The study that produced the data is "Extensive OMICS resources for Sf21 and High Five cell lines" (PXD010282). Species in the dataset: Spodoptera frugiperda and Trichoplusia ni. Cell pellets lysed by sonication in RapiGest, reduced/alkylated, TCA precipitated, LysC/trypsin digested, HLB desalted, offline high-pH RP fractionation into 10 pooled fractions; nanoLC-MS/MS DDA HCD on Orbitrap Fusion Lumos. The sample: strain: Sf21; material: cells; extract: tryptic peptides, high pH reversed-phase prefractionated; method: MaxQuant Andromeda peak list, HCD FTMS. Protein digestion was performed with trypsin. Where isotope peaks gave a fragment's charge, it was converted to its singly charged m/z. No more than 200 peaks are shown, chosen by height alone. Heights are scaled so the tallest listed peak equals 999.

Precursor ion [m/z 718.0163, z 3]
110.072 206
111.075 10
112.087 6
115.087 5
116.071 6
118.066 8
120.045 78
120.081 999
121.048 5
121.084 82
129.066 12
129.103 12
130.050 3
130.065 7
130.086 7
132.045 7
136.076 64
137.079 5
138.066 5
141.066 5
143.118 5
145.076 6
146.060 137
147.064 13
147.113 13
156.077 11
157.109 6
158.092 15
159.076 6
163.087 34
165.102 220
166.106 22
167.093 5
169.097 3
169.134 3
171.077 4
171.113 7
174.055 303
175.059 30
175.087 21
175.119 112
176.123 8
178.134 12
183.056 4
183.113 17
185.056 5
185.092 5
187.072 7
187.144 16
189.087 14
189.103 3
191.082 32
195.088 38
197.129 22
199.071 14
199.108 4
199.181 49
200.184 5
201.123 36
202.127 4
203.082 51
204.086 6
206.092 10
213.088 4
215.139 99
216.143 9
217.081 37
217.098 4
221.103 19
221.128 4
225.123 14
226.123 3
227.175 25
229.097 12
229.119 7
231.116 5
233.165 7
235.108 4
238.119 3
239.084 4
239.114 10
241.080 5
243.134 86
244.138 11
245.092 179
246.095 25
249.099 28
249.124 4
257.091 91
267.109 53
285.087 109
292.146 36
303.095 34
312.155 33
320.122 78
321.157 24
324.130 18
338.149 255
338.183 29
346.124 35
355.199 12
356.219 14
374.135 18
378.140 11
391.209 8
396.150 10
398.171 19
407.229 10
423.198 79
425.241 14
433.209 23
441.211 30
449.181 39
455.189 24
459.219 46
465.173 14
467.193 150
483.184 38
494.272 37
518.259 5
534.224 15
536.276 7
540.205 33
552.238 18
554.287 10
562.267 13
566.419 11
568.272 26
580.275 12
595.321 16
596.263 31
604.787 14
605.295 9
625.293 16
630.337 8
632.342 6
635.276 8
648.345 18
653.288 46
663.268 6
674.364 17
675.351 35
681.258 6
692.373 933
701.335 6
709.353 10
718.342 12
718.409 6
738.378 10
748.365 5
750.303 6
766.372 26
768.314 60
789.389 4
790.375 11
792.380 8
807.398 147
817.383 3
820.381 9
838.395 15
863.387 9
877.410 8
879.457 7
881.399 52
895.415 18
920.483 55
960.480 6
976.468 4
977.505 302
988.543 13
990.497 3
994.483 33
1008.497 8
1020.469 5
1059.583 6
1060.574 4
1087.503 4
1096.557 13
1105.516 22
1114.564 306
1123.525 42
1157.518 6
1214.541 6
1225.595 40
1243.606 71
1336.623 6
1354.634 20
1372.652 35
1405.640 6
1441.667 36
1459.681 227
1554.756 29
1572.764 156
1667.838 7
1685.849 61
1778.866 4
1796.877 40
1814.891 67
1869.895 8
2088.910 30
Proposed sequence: FW[Trp->Kynurenin]EIISEEHGIDPTGVYR (good, 90%)
Mods: oxidation to kynurenine on W2; Formula: C98H142N24O31; Error: -0.1 ppm; Share of listed intensity explained: 67%; Bonds covered: 15 of 17; Precursor neutral mass: 2151.027 Da; Order taken from the database: F1-W2, G15-V16
Identified fragments: 175.119 y1+ +R | 338.183 y2+ +Y | 494.272 y4+ +GV | 595.321 y5+ +T | 692.373 y6+ +P | 807.398 y7+ +D | 920.483 y8+ +I | 977.505 y9+ +G | 1114.564 y10+ +H | 1243.606 y11+ +E | 1372.652 y12+ +E | 1459.681 y13+ +S | 1572.764 y14+ +I | 1685.849 y15+ +I | 338.149 b2+ +FW[Trp->Kynurenin] | 467.193 b3+ +E | 580.275 b4+ +I | 157.109 y1-H2O+ | 158.092 y1-NH3+ | 321.157 y2-NH3+ | 674.364 y6-H2O+ | 789.389 y7-H2O+ | 790.375 y7-NH3+ | 960.480 y9-NH3+ | 1096.557 y10-H2O+ | 1225.595 y11-H2O+ | 1354.634 y12-H2O+ | 1441.667 y13-H2O+ | 1554.756 y14-H2O+ | 1667.838 y15-H2O+ | 449.181 b3-H2O+ | 562.267 b4-H2O+ | 675.351 b5-H2O+ | 1020.469 b8-H2O+ | 1157.518 b9-H2O+ | 1214.541 b10-H2O+ | 141.066 internal TG-H2O | 143.118 internal GI-CO | 159.076 internal TG | 167.093 internal HG-CO | 171.113 internal GI | 183.113 internal IS-H2O | 185.092 internal DP-CO | 189.087 internal SE-CO | 195.088 internal HG | 199.071 internal SE-H2O | 199.108 internal PT | 199.181 internal II-CO | 201.123 internal IS | 213.088 internal DP | 215.139 internal EI-CO | 217.081 internal SE | 225.123 internal EI-H2O | 227.175 internal II | 229.119 internal ID | 239.114 internal EH-CO | 243.134 internal EI | 249.099 internal EH-H2O | 267.109 internal EH | 320.122 internal W[Trp->Kynurenin]E | 324.130 internal EHG | 346.124 internal SEE | 355.199 internal PTGV | 356.219 internal EII | 378.140 internal EEH-H2O | 396.150 internal EEH | 423.198 internal HGID | 433.209 internal W[Trp->Kynurenin]EI | 483.184 internal SEEH | 518.259 internal PTGVY | 110.072 imm H | 112.087 imm R-NH3 | 120.081 imm F | 136.076 imm Y | 111.075 imm H M+1 | 121.084 imm F M+1 | 137.079 imm Y M+1 | 176.123 y1+ M+1 | 200.184 internal II-CO M+1 | 202.127 internal IS M+1 | 216.143 internal EI-CO M+1 | 244.138 internal EI M+1